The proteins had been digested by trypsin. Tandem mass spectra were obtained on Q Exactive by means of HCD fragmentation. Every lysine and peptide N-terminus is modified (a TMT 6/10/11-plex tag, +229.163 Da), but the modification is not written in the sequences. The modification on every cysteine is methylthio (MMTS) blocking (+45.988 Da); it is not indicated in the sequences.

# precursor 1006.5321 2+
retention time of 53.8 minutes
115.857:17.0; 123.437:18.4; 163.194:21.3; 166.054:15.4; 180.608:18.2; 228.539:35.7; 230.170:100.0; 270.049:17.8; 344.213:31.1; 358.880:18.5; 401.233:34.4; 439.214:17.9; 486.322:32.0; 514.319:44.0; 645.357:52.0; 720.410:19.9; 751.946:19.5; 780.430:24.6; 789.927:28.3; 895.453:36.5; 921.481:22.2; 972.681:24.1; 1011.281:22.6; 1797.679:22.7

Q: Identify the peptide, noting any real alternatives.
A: NGIMYSPVSNTNEK [high]

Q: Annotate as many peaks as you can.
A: 720.41 y4+, 921.48 y6+ +SN, 344.21 b1+ +N, 401.23 b2+ +G, 514.32 b3+ +I, 645.36 b4+ +M, 895.45 b6+ +YS, 486.32 a3+, 230.17 whole tag

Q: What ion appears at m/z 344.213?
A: At m/z 344.213 the ion is b1+, which denotes the first residue (N), charge 1+.

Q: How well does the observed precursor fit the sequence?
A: The computed m/z is 1006.5298; the error is therefore +2.3 ppm.

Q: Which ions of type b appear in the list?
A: b1, b2, b3, b4 and b6.